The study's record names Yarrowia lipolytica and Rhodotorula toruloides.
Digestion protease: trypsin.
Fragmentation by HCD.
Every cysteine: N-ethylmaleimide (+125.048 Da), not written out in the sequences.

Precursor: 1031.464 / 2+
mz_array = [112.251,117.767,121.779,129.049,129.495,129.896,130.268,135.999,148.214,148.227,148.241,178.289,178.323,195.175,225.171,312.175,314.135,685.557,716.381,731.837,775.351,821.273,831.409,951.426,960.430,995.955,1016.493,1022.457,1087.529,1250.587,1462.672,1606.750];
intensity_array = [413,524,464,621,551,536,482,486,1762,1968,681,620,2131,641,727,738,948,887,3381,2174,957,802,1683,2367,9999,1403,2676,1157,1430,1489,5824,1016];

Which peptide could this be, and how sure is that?
AAPTDGSPDYAGGADGYAIHR
Estimated probability: 99%

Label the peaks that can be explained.
y2 (312.18), internal PTD (314.14), y6 (716.38), y14++ (731.84), y15++ (775.35), y7 (831.41), y19-H2O++ (951.43), y19++ (960.43), y20++ (995.96), y10 (1016.49), prec-H2O++ (1022.46), y11 (1087.53), y12 (1250.59), y14 (1462.67)

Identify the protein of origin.
BY PROTMAP: gi|472586906|gb|EMS24405.1| survival factor 1 [Rhodosporidium toruloides NP11] gi|647394915|emb|CDR36150.1| RHTO0S01e15368g1_1 [Rhodosporidium toruloides] (FGENESH: predicted gene_1.706, A0A0K3C8N7, Rhodotorula toruloides), residues 171 to 191.

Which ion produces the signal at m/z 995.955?
m/z 995.955 is due to y20++, that is, the last 20 residues (APTDGSPDYAGGADGYAIHR), charge 2+.

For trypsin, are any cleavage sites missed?
Count: 0.

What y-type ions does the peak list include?
y2, y6, y7, y10, y11, y12, y14, y15, y19 and y20.